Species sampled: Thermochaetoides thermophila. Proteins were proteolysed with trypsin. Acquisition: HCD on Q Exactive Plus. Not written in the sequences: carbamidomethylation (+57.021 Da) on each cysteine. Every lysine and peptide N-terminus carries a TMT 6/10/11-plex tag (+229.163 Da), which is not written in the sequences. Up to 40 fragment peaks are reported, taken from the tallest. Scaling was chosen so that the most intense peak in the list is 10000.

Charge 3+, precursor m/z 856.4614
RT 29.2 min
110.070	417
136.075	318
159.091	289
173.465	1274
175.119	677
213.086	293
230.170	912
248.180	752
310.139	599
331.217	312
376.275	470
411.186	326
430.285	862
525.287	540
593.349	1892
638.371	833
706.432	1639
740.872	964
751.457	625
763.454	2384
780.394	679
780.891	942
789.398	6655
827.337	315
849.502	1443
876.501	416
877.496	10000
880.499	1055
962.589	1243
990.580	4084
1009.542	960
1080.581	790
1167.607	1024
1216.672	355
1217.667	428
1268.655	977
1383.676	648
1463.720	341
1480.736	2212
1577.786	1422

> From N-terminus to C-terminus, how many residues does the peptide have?
A total of 21 residues.

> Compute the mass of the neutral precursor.
First m/z − 1.00728, then × 3: 2566.362 Da.

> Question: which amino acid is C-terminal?
The residue is arginine (R).

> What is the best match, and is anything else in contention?
* TVYLGNIPPDTSAEEILNHVR [99%]

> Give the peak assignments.
110.070: Imm-H; 136.075: Imm-Y; 175.119: y1; 213.086: int. PD; 230.170: whole tag; 310.139: int. PPD; 331.217: b1; 411.186: int. PPDT; 430.285: b2; 525.287: y4; 593.349: b3; 638.371: y5; 706.432: b4; 740.872: y13++; 751.457: y6; 763.454: b5; 780.394: y14-H2O++; 780.891: y14-NH3++; 789.398: y14++; 849.502: a6; 877.496: b6; 880.499: y7; 962.589: a7; 990.580: b7; 1009.542: y8; 1080.581: y9; 1167.607: y10; 1268.655: y11; 1383.676: y12; 1463.720: y13-NH3; 1480.736: y13; 1577.786: y14

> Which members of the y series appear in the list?
y1, y4, y5, y6, y7, y8, y9, y10, y11, y12, y13 and y14.

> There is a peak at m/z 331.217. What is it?
The ion at m/z 331.217 is b1, corresponding to the first residue (T), charge 1+.

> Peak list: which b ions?
b1, b2, b3, b4, b5, b6 and b7.